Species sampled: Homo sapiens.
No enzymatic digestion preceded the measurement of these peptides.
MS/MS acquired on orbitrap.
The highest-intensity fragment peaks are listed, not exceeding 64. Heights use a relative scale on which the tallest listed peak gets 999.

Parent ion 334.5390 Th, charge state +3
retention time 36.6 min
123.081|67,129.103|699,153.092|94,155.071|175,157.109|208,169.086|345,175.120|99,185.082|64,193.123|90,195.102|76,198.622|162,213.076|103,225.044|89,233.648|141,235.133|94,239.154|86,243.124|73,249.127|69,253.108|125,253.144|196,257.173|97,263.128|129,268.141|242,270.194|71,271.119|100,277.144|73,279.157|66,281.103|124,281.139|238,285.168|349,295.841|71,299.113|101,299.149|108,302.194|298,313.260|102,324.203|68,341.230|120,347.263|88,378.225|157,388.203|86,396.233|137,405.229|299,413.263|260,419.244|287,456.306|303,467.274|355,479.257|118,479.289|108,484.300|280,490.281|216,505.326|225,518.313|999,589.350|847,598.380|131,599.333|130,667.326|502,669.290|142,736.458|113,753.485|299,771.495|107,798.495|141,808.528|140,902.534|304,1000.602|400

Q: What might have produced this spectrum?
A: RQKALRMV
Match probability: 0.99
Competing matches: n/a

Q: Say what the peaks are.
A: 249.127: y2, 405.229: y3, 518.313: y4, 589.350: y5, 285.168: b2, 413.263: b3, 484.300: b4, 753.485: b6, 388.203: y3-NH3, 268.141: b2-NH3, 396.233: b3-NH3, 198.622: b3-NH3++, 467.274: b4-NH3, 233.648: b4-H2O++, 736.458: b6-NH3, 257.173: a2, 456.306: a4, 341.230: internal ALR

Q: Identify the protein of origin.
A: Putative P2Y purinoceptor 10 (P2RY10, O00398), residues 238 to 245.